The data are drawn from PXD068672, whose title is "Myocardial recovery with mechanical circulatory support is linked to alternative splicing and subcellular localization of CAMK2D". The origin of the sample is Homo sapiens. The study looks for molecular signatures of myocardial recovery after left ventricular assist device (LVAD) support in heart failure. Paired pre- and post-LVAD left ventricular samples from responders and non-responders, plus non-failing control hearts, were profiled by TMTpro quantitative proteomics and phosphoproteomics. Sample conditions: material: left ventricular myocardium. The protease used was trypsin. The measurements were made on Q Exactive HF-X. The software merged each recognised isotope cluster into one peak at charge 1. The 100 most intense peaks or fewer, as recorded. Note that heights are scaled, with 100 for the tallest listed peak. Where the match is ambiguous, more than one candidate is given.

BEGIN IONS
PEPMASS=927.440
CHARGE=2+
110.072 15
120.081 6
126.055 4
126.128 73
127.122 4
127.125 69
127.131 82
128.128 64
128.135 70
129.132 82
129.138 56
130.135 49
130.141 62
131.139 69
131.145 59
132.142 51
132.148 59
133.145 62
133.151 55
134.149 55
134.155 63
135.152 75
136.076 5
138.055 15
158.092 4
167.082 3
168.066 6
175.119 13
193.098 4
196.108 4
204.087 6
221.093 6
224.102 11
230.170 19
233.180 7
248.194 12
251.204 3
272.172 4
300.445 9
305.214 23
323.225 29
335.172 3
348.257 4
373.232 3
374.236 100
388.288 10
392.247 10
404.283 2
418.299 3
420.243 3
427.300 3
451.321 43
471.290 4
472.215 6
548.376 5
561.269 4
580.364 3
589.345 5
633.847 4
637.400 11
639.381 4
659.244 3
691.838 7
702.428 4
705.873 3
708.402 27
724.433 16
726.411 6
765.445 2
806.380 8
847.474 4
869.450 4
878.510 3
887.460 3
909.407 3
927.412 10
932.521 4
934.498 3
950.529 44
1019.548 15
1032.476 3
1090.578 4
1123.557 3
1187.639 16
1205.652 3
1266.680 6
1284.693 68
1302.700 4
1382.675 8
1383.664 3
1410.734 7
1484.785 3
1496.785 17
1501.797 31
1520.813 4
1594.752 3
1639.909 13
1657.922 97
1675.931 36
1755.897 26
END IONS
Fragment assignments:
* 129.132 = tag reporter
* 127.131 = tag reporter
* 135.152 = tag reporter
* 126.128 = tag reporter
* 128.135 = tag reporter
* 127.125 = tag reporter
* 131.139 = tag reporter
* 1284.693 = y9-98
* 128.128 = tag reporter
* 134.155 = tag reporter
* 130.141 = tag reporter
* 133.145 = tag reporter
* 132.148 = tag reporter
* 131.145 = tag reporter
* 129.138 = tag reporter
* 134.149 = tag reporter
* 133.151 = tag reporter
* 132.142 = tag reporter
* 130.135 = tag reporter
* 950.529 = y5
* 451.321 = y1
* 305.214 = tag ion
* 1187.639 = y8-98
* 724.433 = y3
* 1019.548 = y6-98
* 637.400 = y2
* 806.380 = b5-98
* 1382.675 = y9
* 691.838 = y9(2+)
* 472.215 = b1
* 639.381 = b4-98
* 471.290 = b2-98
* 932.521 = y5-18
* 127.122 = tag reporter
* 1090.578 = y7-98
* 1032.476 = b7-98
* 659.244 = internal-PPAS(+79.97)PE
Candidate: (+304.21)-S(+79.97)PPAS(+79.97)PESWK(+304.21) - firm
Explained intensity: 68% | Bond coverage: 5 of 9 | Residues the ladder does not order: P2-S5, P6-E7